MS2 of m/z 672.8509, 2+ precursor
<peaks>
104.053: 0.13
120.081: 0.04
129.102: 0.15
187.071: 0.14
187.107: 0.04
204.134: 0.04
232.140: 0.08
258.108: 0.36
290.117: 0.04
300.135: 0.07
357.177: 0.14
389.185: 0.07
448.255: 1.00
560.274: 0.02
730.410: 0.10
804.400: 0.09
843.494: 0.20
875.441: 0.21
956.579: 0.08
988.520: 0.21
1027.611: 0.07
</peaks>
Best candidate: DAAVLAMLNVDGR 99%
Modified residues: none
Molecular formula: C56H97N17O19S
Monoisotopic mass: 1343.6867 Da
Share of listed intensity explained: 42%
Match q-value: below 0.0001
Protein match: Mannose-6-phosphate isomerase (PP_4860, Q88DG5)
Position in protein: 285-297
Species: Pseudomonas putida
Measured neutral mass: 1343.687 Da
Order taken from the database: D1-A2, M7-L8, N9-D11, G12-R13
Peak identities:
104.053 → imm(M)
187.071 → b2
232.140 → y2
258.108 → b3
357.177 → b4
560.274 → y5
804.400 → y7
875.441 → y8
988.520 → y9

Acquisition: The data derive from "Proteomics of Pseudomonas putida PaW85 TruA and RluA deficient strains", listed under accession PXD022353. The sample under study is from Pseudomonas putida KT2440. The study asks how loss of the tRNA pseudouridine synthases TruA or RluA changes the proteome of Pseudomonas putida, in relation to an elevated mutation frequency. Wild-type, truA deletion and rluA deletion strains were grown in three independent cultures each to mid-log phase and compared by label-free whole-cell proteomics. Sample details: strain: PaW85 (KT2440 isogenic); material: whole cells; genotype: wild type; medium: M9 glucose + casamino acids; time: mid-log phase. The peptides come from proteins digested with trypsin. Acquisition was done on LTQ Orbitrap XL.